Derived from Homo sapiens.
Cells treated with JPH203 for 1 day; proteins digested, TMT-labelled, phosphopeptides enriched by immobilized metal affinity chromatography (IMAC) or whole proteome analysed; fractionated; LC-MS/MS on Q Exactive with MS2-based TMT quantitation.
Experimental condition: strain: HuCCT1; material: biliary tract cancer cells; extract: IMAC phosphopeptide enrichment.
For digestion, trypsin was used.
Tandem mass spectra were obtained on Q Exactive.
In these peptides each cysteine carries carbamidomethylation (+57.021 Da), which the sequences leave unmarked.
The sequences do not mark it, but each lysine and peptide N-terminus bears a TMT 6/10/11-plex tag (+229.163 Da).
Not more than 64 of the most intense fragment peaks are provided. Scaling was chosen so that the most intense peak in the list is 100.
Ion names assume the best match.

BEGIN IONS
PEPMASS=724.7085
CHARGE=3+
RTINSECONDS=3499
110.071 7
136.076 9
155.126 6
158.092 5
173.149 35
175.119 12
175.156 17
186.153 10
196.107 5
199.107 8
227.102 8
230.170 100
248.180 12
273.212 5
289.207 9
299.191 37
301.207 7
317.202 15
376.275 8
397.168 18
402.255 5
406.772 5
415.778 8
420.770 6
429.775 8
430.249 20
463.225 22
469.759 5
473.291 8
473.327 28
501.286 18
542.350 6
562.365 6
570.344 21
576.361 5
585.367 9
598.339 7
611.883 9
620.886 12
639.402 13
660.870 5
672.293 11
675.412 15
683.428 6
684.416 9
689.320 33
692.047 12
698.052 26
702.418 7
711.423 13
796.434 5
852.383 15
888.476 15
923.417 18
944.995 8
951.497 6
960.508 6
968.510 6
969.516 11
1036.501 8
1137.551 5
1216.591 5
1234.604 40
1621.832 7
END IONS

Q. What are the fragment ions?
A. y1+ +R = 175.119, y4+ +SNS = 463.225, y6+ +PE = 689.320, y7+ +Y = 852.383, y8+ +A = 923.417, y9+ +L = 1036.501, y10+ +T = 1137.551, y11+ +P = 1234.604, y12++ +K = 796.434, y14++ +PS = 888.476, b1+ +S[Phospho] = 397.168, b4++ +PSK = 469.759, b8++ = 660.870, y1-NH3+ = 158.092, y6-NH3+ = 672.293, y11-H2O+ = 1216.591, b4-H3PO4++ = 420.770, b7-H3PO4++ = 576.361, b8-H3PO4++ = 611.883, precursor-H3PO4+++ = 692.047, PSK internal = 542.350, PSKP internal = 639.402, Y immonium = 136.076, whole tag = 230.170

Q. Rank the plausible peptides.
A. S[Phospho]PSKPTLAYPESNSR (confidence 0.98)

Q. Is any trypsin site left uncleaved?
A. No missed cleavages.

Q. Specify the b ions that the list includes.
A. b1, b4 and b8.

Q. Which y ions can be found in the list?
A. y1, y4, y6, y7, y8, y9, y10, y11, y12 and y14.

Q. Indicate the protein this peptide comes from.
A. Centrosomal protein of 57 kDa (CEP57, Q86XR8), residues 53 to 67.